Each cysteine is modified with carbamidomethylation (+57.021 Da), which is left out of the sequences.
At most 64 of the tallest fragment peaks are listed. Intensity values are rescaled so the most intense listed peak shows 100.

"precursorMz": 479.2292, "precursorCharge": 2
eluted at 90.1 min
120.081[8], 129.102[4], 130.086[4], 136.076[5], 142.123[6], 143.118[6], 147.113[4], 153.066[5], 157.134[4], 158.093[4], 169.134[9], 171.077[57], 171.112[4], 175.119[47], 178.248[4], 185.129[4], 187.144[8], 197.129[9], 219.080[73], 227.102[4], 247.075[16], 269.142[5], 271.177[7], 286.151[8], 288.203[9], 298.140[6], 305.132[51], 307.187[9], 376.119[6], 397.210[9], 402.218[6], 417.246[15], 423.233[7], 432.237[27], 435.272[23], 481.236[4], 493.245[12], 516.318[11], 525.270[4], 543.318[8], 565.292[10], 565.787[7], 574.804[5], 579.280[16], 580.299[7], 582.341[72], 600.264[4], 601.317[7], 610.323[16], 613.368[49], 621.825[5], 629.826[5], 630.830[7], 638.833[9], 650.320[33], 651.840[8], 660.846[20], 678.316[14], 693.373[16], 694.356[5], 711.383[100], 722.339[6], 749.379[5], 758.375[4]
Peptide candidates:
1. DMEFFLR (prob. 0.99)
Modified residues: none
Elemental formula: C44H64N10O12S
Calculated mass: 956.4426 Da
Error: +1.3 ppm
Bonds covered: 5 of 6
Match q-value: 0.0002
Observed mass: 956.444 Da
Order not shown by the fragments: D1-M2
Fragment annotation: 711.383 [y5] | 219.080 [a2] | 582.341 [y4] | 175.119 [y1] | 435.272 [y3] | 247.075 [b2] | 693.373 [y5-18] | 288.203 [y2] | 120.081 [imm(F)] | 271.177 [y2-17] | 376.119 [b3] | 694.356 [y5-17] | 158.093 [y1-17]

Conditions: Biological source: Moorella thermoacetica ATCC 39073. Recorded for this sample: strain: ATCC 39073. Protease: trypsin. Precursors were fragmented using HCD; instrument: Orbitrap Fusion Lumos.